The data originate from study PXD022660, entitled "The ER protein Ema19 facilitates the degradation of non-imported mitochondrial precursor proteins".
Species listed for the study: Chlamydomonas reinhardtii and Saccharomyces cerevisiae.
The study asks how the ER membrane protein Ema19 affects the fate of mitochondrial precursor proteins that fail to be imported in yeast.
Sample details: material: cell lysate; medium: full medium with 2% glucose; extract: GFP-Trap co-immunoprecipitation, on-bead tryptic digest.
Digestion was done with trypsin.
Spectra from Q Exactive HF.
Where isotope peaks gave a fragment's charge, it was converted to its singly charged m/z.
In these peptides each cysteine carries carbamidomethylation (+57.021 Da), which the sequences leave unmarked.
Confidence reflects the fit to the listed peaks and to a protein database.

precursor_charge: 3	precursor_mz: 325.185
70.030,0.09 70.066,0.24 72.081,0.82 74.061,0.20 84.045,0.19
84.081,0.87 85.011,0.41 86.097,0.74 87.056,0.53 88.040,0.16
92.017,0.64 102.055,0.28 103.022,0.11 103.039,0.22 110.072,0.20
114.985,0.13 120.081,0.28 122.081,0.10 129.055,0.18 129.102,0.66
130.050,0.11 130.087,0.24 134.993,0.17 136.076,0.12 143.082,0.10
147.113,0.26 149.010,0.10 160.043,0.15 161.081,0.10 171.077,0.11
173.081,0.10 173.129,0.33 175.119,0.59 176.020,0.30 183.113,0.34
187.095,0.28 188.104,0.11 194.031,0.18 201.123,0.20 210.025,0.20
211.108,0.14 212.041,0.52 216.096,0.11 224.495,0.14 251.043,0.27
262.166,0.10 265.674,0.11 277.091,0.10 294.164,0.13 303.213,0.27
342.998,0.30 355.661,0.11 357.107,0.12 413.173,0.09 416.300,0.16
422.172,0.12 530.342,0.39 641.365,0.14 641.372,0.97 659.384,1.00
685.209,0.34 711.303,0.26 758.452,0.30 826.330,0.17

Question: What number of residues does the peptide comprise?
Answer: Peptide length = 8 residues.

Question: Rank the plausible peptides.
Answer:
1. NTVENLKR (very strong)

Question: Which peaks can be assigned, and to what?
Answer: 72.081: Imm-V, 74.061: Imm-T, 84.045: Imm-E-H2O, 84.081: Imm-K-NH3, 86.097: Imm-L/I, 87.056: a_1, 102.055: Imm-E, 175.119: y_1, 188.104: a_2, 216.096: b_2, 265.674: y_4^2, 303.213: y_2, 416.300: y_3, 530.342: y_4, 641.372: y_5-H2O, 659.384: y_5, 758.452: y_6

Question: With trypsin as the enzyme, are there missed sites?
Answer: The number of missed sites is 1: after K7.

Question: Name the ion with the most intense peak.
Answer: m/z 659.384 is y_5: the last 5 residues (ENLKR), charge 1+.

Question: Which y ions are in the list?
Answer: y1, y2, y3, y4, y5 and y6.

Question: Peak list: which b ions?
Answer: b2.